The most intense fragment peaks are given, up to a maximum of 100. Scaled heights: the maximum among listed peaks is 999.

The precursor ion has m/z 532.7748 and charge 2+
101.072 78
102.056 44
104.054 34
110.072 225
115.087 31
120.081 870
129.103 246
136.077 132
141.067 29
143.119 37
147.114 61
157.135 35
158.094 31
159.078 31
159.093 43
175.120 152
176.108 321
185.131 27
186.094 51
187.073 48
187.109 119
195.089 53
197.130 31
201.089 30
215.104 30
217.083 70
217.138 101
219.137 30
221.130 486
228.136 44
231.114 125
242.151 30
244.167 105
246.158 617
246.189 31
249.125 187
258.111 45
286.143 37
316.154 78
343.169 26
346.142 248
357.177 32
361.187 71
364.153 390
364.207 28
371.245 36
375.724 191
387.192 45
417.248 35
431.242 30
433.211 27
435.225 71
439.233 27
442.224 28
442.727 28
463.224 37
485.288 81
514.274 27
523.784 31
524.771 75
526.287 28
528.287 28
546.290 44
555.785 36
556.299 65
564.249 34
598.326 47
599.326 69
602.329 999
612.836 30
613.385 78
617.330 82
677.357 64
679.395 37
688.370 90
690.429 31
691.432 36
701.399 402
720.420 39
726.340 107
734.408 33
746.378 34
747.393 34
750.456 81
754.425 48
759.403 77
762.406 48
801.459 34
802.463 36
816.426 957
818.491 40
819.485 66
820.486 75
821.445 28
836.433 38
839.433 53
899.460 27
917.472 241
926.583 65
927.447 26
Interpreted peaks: y(1) +R = 175.120, y(2) +A = 246.158, y(3) +D = 361.187, y(6) +AGI = 602.329, y(7) +V = 701.399, y(8) +D = 816.426, y(9) +T = 917.472, b(2) +FT = 249.125, b(3) +D = 364.153, b(4) +V = 463.224, y(1)-NH3 = 158.094, y(9)-H2O = 899.460, b(2)-H2O = 231.114, b(3)-H2O = 346.142, a(2) = 221.130, a(4) = 435.225, internal DA-CO = 159.078, internal DA = 187.073, internal DV-CO = 187.109, internal DV = 215.104, internal TD = 217.083, internal VAG = 228.136, internal AGI = 242.151, internal DVA = 286.143, internal TDV = 316.154, internal AGID = 357.177, internal TDVA = 387.192, imm F = 120.081
Best match: FTDVAGIDAR
Reliability: 99%
Protein's organism: Acididesulfobacillus acetoxydans

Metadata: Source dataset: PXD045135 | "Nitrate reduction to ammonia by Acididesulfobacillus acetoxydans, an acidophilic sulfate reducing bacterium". Sample source (organism): Acididesulfobacillus acetoxydans. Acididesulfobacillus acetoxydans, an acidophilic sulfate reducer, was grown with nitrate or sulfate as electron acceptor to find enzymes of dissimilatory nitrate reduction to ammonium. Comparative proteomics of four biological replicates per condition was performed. Experimental condition: strain: DSM 29876; material: cells; medium: anoxic basal medium with glycerol and yeast extract; time: mid-exponential phase; treatment: nitrate as electron acceptor (20 mM nitrate). Protein cleavage by trypsin. Acquisition details: instrument Orbitrap Exploris 480, fragmentation HCD.